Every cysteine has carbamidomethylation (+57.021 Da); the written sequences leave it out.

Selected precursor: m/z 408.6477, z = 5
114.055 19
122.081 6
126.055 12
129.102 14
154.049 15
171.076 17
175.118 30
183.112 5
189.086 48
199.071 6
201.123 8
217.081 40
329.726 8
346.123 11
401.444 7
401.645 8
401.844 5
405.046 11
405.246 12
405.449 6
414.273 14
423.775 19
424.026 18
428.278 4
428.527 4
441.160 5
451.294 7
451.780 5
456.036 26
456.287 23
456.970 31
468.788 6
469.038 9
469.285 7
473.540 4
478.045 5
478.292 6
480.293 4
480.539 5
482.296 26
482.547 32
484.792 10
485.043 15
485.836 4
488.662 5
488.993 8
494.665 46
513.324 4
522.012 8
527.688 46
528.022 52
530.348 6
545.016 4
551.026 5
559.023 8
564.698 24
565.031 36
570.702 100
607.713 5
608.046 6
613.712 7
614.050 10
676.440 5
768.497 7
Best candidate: (ac)-ASEEVLKNRAIKKAKRR
Estimated confidence: 99%
Modifications: acetylation on the N-terminus
Precursor mass error: -5.0 ppm
Source protein: Nuclear pore complex protein Nup50 (NUP50, Q9UKX7)
Protein positions: 30-46
Measured neutral mass: 2038.202 Da
Residues whose order the peaks leave open: N8-R9, A10-K12, A14-R16
Explained peaks: {"114.055": "b1", "175.118": "y1", "329.726": "y5^2", "346.123": "int SEE", "405.046": "parent-H2O^5", "405.246": "parent-NH3^5", "405.449": "parent-NH3^5 iso1", "414.273": "y10^3", "441.160": "b4-H2O", "456.970": "y11^3", "485.836": "y8^2", "494.665": "y12^3", "513.324": "y4-NH3", "527.688": "y13^3", "528.022": "y13^3 iso1", "530.348": "y4", "570.702": "y14^3", "613.712": "y15^3", "614.050": "y15^3 iso1", "676.440": "y11-NH3^2"}

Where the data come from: organism=Homo sapiens. Fragmentation technique: HCD.